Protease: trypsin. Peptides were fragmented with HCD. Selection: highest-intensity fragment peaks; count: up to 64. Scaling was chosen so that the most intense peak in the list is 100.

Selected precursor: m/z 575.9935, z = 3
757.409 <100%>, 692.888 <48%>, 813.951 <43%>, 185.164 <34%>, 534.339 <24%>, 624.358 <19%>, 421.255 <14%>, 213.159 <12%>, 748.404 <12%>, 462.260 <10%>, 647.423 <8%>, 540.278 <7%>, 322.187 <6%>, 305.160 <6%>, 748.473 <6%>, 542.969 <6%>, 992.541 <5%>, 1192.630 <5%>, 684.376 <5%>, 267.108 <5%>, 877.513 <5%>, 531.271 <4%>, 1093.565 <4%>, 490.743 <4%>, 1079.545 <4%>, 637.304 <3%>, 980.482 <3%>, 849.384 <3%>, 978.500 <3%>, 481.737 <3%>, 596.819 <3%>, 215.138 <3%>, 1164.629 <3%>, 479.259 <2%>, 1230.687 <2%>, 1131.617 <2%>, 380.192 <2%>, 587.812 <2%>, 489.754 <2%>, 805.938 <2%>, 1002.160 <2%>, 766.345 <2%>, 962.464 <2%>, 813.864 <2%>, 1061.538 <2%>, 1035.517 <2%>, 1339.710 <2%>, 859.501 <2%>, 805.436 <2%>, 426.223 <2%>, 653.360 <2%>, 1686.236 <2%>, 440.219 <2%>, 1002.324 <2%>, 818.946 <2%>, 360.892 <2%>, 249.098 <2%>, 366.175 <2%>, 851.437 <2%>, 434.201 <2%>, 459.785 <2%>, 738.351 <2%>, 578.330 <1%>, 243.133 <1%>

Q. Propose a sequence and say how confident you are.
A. VLEHVRDETIIVFR
Assignment confidence: secure, 99%

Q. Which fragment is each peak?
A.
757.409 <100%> y12++, 692.888 <48%> y11++, 813.951 <43%> y13++, 185.164 <34%> a2+, 534.339 <24%> y4+, 624.358 <19%> y10++, 421.255 <14%> y3+, 213.159 <12%> b2+, 748.404 <12%> y12-H2O++, 462.260 <10%> y11+++, 647.423 <8%> y5+, 540.278 <7%> b9++, 322.187 <6%> y2+, 305.160 <6%> y2-NH3+, 748.473 <6%> y6+, 542.969 <6%> y13+++, 992.541 <5%> y8+, 1192.630 <5%> b10+, 684.376 <5%> y11-NH3++, 267.108 <5%> EH internal, 877.513 <5%> y7+, 531.271 <4%> b9-H2O++, 1093.565 <4%> n/a, 490.743 <4%> n/a, 1079.545 <4%> b9+, 637.304 <3%> n/a, 980.482 <3%> n/a, 849.384 <3%> n/a, 978.500 <3%> b8+, 481.737 <3%> n/a, 596.819 <3%> b10++, 215.138 <3%> TI internal, 1164.629 <3%> a10+, 479.259 <2%> b4+, 1230.687 <2%> y10-NH3+, 1131.617 <2%> y9-NH3+, 380.192 <2%> LEH internal, 587.812 <2%> b10-H2O++, 489.754 <2%> b8++, 805.938 <2%> y13-NH3++ isotope, 1002.160 <2%> n/a, 766.345 <2%> n/a, 962.464 <2%> n/a, 813.864 <2%> n/a, 1061.538 <2%> b9-H2O+, 1035.517 <2%> n/a, 1339.710 <2%> n/a, 859.501 <2%> y7-H2O+, 805.436 <2%> y13-NH3++, 426.223 <2%> n/a, 653.360 <2%> b11++, 1686.236 <2%> n/a, 440.219 <2%> n/a, 1002.324 <2%> n/a, 818.946 <2%> n/a, 360.892 <2%> n/a, 249.098 <2%> EH-H2O internal, 366.175 <2%> EHV internal, 851.437 <2%> n/a, 434.201 <2%> n/a, 459.785 <2%> n/a, 738.351 <2%> n/a, 578.330 <1%> b5+, 243.133 <1%> LE internal